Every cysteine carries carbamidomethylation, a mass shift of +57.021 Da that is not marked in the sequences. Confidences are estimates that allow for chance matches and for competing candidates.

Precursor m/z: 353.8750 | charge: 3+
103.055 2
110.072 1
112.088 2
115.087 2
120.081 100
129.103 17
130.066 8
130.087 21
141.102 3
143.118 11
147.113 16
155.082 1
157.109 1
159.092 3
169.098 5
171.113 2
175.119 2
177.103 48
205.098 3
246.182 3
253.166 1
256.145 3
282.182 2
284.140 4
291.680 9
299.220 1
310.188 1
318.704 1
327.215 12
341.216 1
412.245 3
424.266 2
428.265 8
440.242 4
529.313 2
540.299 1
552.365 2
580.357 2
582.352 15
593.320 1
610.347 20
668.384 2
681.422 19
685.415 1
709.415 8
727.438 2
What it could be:
  GFGIRPWVK: 0.99
Chemical formula: C52H78N14O10; Calculated monoisotopic mass: 1058.6025 Da; Error: +0.6 ppm; Intensity explained: 75%; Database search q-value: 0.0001; Protein's organism: Neurospora crassa; Neutral mass: 1058.603 Da; Residues whose order the peaks leave open: G1-F2, G3-I4, P6-W7
Labelled peaks: 112.088 immonium R-NH3 | 120.081 immonium F | 129.103 y1-H2O | 130.087 y1-NH3 | 143.118 internal GI-CO | 147.113 y1 | 159.092 immonium W | 171.113 internal GI | 177.103 a2 | 205.098 b2 | 246.182 y2 | 256.145 internal PW-CO | 284.140 internal PW | 327.215 internal GIR | 424.266 internal GIRP | 428.265 y7++ | 440.242 internal RPW | 529.313 y4 | 610.347 b6-H2O | 668.384 y5-NH3 | 685.415 y5

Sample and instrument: The analysed material came from Neurospora crassa. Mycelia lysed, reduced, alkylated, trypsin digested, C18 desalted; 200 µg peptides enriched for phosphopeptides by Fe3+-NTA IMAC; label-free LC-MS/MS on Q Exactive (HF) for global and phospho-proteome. Recorded for this sample: strain: FGSC 2489; genotype: wild type; medium: Vogel's salts, pre-grown on 2% sucrose; treatment: D-xylose; dose: 2 mM; time: 2 minute. Peptides were generated by digestion with trypsin.